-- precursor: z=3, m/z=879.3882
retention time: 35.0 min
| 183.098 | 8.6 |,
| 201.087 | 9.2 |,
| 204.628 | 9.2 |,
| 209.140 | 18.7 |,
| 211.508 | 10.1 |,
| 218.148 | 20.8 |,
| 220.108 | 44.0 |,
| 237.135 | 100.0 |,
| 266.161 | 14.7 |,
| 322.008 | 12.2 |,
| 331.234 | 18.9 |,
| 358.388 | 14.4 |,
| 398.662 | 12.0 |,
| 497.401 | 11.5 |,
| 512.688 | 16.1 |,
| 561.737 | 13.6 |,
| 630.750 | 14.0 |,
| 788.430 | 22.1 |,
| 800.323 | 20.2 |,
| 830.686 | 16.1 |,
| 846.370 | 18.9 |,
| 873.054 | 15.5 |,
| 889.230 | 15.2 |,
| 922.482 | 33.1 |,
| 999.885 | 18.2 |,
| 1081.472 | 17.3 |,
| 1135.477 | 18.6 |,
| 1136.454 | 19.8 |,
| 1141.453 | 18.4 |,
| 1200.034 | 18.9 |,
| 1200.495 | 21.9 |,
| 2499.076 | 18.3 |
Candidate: VHKEC(+57.02)C(+57.02)HGDLLEC(+57.02)ADDRADLAK and an aluminium ion in place of three protons (+23.958 Da), position not fixed by the fragments (prob. 40%)
Measured neutral mass: 2635.143 Da
Labelled peaks: 209.140 -> a2; 218.148 -> y2; 237.135 -> b2; 331.234 -> y3; 630.750 -> b10^2; 788.430 -> y7; 1136.454 -> y19^2; 1200.495 -> y20^2

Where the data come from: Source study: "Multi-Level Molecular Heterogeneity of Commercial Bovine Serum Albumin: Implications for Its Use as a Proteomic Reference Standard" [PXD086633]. The sample material stems from Bos taurus. The sample: material: commercial serum albumin preparation; commercial source: VWR; extract: reduced, carbamidomethylated, trypsin digest. Digestion: trypsin. The peptide ions were fragmented by HCD; the mass spectrometer was Q Exactive.